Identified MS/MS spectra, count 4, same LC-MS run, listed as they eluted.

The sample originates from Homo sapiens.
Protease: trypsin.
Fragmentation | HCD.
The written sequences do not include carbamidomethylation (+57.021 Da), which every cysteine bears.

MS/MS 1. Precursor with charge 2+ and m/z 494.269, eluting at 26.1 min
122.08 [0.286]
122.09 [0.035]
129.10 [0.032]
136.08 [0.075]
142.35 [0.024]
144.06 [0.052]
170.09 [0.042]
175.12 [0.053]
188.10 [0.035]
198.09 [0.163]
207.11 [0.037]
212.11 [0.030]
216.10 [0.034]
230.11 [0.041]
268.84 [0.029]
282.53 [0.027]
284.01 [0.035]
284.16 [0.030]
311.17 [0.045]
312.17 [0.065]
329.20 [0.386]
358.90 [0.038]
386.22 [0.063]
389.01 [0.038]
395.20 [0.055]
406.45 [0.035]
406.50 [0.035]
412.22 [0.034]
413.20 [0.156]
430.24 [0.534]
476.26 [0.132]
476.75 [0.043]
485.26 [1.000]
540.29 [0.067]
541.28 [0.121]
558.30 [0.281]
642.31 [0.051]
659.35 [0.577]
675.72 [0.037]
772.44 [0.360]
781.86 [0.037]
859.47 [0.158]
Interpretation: QSLTQTPGR
Confidence: 0.99
Labelled peaks: y1 (175.12); a2 (188.10); b2-H2O (198.09); y4-NH3++ (207.11); int. TQ-H2O (212.11); b2 (216.10); int. TQ (230.11); b3-H2O (311.17); y3 (329.20); b4-NH3 (413.20); y4 (430.24); p-H2O++ (485.26); b5-H2O (540.29); y5-NH3 (541.28); y5 (558.30); b6-NH3 (642.31); y6 (659.35); y7 (772.44); y8 (859.47)

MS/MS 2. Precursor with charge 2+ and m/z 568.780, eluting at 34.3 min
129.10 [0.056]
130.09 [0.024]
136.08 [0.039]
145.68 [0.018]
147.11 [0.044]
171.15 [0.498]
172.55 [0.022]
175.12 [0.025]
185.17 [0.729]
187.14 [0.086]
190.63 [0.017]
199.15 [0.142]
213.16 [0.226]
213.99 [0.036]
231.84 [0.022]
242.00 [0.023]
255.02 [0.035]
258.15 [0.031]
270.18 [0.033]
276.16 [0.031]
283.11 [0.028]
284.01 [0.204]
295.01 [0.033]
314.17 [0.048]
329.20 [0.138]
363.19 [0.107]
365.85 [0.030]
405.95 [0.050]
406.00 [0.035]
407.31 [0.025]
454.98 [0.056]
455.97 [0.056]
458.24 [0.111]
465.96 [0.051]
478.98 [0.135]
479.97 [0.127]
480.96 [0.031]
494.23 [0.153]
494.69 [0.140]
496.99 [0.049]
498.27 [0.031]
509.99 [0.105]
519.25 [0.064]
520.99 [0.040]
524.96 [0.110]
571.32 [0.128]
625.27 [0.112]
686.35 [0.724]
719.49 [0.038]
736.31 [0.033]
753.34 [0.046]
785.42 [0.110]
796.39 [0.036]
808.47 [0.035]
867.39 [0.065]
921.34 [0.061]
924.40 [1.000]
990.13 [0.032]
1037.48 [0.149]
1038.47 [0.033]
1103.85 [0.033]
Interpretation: VLGNQMMSEK
Confidence: 0.99
Labelled peaks: y1-H2O (129.10); y1-NH3 (130.09); y1 (147.11); a2 (185.17); b2 (213.16); y2-H2O (258.15); b3 (270.18); y2 (276.16); y3 (363.19); y4 (494.23); y9++ (519.25); y5 (625.27); y6-NH3 (736.31); y6 (753.34); y7 (867.39); y8 (924.40); y9 (1037.48)

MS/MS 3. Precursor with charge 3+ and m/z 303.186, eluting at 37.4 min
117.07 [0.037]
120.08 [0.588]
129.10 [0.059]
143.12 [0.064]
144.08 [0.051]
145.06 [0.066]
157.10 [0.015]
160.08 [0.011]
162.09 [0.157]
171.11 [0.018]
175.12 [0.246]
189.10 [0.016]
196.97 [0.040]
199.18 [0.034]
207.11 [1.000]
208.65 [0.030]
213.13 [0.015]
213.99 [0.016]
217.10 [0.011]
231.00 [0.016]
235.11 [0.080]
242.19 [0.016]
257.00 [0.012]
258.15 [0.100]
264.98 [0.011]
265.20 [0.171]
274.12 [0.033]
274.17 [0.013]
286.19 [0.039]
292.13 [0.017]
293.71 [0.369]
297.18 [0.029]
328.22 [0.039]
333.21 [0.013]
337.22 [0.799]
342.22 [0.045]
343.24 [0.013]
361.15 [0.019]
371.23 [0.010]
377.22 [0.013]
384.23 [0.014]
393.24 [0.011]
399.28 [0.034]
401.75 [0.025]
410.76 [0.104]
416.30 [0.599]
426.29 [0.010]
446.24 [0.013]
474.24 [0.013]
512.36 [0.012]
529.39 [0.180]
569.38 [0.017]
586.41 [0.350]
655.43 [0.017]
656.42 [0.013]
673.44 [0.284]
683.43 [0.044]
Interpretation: SFSGLIKR
Confidence: 0.99
Labelled peaks: int. SG-CO (117.07); imm(F) (120.08); int. GL-CO (143.12); int. SG (145.06); int. GL (171.11); y1 (175.12); a2 (207.11); y3++ (208.65); b2-H2O (217.10); b2 (235.11); int. IK (242.19); int. SGL (258.15); y4++ (265.20); int. FSG-H2O (274.12); y7+++ (274.17); y2-NH3 (286.19); int. FSG (292.13); y5++ (293.71); p-H2O+++ (297.18); y6-H2O++ (328.22); y6++ (337.22); b4-H2O (361.15); int. SGLI (371.23); y3-NH3 (399.28); y7-H2O++ (401.75); y7++ (410.76); y3 (416.30); b5-H2O (474.24); y4-NH3 (512.36); y4 (529.39); y5-NH3 (569.38); y5 (586.41); y6-H2O (655.43); y6-NH3 (656.42); y6 (673.44)

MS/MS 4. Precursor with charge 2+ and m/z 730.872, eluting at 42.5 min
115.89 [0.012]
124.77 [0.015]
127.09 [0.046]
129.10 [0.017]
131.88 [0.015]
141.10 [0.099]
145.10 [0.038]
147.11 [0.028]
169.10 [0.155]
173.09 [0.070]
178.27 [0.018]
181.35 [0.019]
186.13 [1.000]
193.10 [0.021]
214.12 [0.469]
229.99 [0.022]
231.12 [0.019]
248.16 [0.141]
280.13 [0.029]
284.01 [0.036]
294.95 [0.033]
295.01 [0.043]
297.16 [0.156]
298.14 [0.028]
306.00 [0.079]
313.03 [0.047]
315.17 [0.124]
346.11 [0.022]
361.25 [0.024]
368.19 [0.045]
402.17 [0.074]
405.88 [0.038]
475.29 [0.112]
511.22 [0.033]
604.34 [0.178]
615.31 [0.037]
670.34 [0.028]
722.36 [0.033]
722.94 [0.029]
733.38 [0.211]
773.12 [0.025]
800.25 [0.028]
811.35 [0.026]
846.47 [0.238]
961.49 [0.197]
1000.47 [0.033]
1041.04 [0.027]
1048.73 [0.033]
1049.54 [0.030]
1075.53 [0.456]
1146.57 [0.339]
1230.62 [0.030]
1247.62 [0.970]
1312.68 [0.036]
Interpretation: NVTANDLQ[Deamidated]ENITK
Confidence: 0.99
Labelled peaks: y1-H2O (129.10); int. TA-CO (145.10); y1 (147.11); int. TA (173.09); a2 (186.13); b2 (214.12); y2 (248.16); b3-H2O (297.16); b3-NH3 (298.14); b3 (315.17); y3 (361.25); b4-H2O (368.19); int. TAND (402.17); y4 (475.29); y5 (604.34); y11-H2O++ (615.31); p-NH3++ (722.36); y6 (733.38); y7 (846.47); y8 (961.49); y9 (1075.53); y10 (1146.57); y11 (1247.62)